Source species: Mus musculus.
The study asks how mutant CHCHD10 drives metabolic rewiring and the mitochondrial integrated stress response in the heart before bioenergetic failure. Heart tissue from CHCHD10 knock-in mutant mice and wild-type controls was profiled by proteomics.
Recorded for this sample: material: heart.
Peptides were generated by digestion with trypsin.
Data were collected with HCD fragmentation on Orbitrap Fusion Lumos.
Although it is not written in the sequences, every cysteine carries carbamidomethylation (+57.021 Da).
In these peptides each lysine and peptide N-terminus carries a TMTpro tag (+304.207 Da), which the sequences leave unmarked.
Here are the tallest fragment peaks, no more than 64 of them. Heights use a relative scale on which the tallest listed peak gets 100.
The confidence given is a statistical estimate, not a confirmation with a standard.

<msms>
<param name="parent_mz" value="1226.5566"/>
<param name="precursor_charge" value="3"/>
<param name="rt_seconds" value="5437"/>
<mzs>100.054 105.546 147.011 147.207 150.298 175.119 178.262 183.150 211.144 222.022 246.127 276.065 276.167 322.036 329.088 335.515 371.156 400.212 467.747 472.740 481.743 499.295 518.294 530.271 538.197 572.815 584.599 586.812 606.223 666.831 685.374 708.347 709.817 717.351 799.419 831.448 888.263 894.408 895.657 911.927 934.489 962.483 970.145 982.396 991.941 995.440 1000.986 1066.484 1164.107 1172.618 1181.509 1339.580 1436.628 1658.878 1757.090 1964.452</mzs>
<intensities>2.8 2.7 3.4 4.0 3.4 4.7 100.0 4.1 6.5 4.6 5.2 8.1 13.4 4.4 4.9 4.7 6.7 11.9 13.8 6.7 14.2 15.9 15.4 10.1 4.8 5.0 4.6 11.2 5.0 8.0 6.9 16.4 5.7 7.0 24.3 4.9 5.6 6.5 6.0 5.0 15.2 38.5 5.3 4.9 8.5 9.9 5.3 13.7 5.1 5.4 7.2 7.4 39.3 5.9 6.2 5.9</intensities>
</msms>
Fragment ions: 175.12 y1 +R, 276.17 y2 +T, 518.29 y4 +LE, 995.44 y8, 1066.48 y9 +A, 1181.51 y10 +D, 1339.58 y12 +GT, 1436.63 y13 +P, 499.30 b2 +GH, 685.37 b3 +W, 799.42 b4 +N, 400.21 b4^2, 962.48 b5 +Y, 481.74 b5^2, 530.27 b6^2 +P, 1172.62 b7 +L, 586.81 b7^2, 666.83 b8^2 +C, 717.35 b9^2 +T, 709.82 y13-18^2, 472.74 b5-18^2, 708.35 b9-18^2, 934.49 a5, 183.15 internal PL-28, 211.14 internal PL, 276.07 internal CD, 371.16 internal PGTD
Proposed peptide: GHWNYPLCTLCDCFLPGTDATTCDLETR
Probability: 0.99
Next best: none in contention
Modifications: only the fixed ones | Calculated mass: 3676.6380 Da | Error: +2.7 ppm | Explained intensity: 57% | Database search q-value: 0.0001 | Order not fixed by the main ion series: G1-H2, L10-L15, G17-T18, T21-D24, L25-E26